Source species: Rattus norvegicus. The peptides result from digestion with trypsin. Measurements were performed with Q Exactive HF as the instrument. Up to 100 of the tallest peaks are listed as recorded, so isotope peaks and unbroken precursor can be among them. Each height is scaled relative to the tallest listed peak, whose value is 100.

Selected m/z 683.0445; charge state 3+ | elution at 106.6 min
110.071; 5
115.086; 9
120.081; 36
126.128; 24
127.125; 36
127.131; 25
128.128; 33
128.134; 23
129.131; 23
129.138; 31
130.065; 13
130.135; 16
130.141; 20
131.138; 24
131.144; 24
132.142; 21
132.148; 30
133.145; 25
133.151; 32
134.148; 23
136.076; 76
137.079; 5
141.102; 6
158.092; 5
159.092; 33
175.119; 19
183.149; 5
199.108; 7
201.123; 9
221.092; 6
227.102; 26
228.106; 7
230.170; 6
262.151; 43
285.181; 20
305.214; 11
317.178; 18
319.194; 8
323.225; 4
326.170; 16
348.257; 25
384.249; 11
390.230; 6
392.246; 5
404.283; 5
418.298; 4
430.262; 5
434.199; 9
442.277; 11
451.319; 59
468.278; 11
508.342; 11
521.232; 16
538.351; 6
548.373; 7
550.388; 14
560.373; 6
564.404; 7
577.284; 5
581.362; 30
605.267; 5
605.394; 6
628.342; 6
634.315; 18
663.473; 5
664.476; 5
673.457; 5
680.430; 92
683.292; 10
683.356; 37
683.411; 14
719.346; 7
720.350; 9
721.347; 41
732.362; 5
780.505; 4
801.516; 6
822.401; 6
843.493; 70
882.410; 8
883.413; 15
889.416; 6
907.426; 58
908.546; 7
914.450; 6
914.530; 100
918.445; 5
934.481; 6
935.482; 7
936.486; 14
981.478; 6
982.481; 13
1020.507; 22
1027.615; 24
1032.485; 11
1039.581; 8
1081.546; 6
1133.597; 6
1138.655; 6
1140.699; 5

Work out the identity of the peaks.
175.119 is y1 | 262.151 is y2 | 434.199 is y4 | 521.232 is y5 | 634.315 is y6 | 721.347 is y7 | 907.426 is y8 | 1020.507 is y9 | 1133.597 is y10 | 468.278 is b1 | 581.362 is b2 | 680.430 is b3 | 843.493 is b4 | 914.530 is b5 | 1027.615 is b6 | 1140.699 is b7 | 158.092 is y1-NH3 | 889.416 is y8-H2O | 201.123 is internal SL | 136.076 is Y immonium | 159.092 is W immonium | 305.214 is intact tag | 126.128 is reporter | 127.125 is reporter | 127.131 is reporter | 128.128 is reporter | 128.134 is reporter | 129.131 is reporter | 129.138 is reporter | 130.135 is reporter | 130.141 is reporter | 131.138 is reporter | 131.144 is reporter | 132.142 is reporter | 132.148 is reporter | 133.145 is reporter | 133.151 is reporter | 134.148 is reporter | 137.079 is Y immonium M+1

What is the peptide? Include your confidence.
[+304.2071]-YLVYAILWSLSGDSR
How sure: 0.99
Other contenders: nothing close

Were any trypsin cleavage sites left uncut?
It has none.